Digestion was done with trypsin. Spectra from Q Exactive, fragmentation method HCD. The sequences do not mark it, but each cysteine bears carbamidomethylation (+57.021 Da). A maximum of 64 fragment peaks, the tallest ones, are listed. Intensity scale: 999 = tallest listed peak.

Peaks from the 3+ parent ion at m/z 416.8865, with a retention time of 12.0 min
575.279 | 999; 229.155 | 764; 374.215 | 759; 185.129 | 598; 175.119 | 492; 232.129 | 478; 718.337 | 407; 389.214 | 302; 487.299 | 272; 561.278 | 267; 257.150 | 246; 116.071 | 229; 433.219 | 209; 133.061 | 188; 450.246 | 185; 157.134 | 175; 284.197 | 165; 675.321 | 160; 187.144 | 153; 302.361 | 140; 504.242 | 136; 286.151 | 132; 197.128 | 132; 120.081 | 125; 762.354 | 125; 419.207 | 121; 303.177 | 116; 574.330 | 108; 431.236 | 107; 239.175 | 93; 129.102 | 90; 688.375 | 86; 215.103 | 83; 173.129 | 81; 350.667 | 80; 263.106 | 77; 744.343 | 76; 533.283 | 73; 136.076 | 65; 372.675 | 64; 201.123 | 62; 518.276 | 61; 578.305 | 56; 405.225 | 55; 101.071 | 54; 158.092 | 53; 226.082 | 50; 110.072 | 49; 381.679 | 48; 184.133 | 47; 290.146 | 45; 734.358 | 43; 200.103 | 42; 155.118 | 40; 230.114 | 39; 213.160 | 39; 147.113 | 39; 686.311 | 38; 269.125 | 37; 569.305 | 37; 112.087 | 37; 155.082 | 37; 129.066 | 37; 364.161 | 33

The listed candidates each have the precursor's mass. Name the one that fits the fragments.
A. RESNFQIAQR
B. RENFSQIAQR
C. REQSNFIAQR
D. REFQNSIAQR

D

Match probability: 99%
Fragment matches: y3 at 374.215 | y1 at 175.119 | y4 at 487.299 | b4 at 561.278 | b3 at 433.219 | b5 at 675.321 | b2 at 286.151 | imm. F at 120.081 | b6 at 762.354 | y2 at 303.177 | y5 at 574.330 | y6 at 688.375 | b6-H2O at 744.343 | a4 at 533.283 | b6-H2O^2 at 372.675 | a3 at 405.225 | imm. Q at 101.071 | y1-NH3 at 158.092 | b6^2 at 381.679 | a6 at 734.358 | b2-NH3 at 269.125 | imm. R-NH3 at 112.087